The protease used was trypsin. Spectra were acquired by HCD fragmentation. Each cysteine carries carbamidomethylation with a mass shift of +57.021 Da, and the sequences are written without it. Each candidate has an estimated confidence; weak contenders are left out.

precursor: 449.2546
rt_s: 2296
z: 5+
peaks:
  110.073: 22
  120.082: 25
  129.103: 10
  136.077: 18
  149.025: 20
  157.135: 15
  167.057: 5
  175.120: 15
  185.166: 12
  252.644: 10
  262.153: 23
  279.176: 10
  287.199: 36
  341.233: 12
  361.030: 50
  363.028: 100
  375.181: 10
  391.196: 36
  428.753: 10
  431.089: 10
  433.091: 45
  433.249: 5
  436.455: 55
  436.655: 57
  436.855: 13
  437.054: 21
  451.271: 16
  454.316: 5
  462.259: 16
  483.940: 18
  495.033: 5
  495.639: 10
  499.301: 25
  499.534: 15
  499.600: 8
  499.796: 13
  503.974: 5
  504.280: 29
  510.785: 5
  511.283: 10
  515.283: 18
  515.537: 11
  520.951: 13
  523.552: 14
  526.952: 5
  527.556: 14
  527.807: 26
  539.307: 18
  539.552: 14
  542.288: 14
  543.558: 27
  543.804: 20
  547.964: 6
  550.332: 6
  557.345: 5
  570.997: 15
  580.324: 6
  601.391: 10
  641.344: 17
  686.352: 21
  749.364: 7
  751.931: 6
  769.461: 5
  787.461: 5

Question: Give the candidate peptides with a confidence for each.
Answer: ALRLFQEKRVNM[Oxidation]VHIESR
Estimated confidence: 99%

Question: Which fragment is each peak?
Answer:
110.073 → imm. H
120.082 → imm. F
157.135 → a2
175.120 → y1
252.644 → y4^2+
262.153 → y2
341.233 → b3
391.196 → y3
436.455 → parent-CH4SO^5+
436.655 → parent-CH4SO^5+ isotope
436.855 → parent-CH4SO^5+ 2nd isotope
437.054 → parent-CH4SO^5+ 3rd isotope
454.316 → b4
462.259 → y11^3+
504.280 → y4
547.964 → y13^3+
580.324 → b14^3+
601.391 → b5
641.344 → y5
751.931 → b12^2+

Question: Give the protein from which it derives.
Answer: Tryptophan 5-hydroxylase 2 (TPH2, Q8IWU9), residues 80 to 97.

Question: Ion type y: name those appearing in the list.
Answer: y1, y2, y3, y4, y5, y11 and y13.

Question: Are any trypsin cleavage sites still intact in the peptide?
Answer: Yes, 3; the enzyme did not cut after R3, K8 and R9.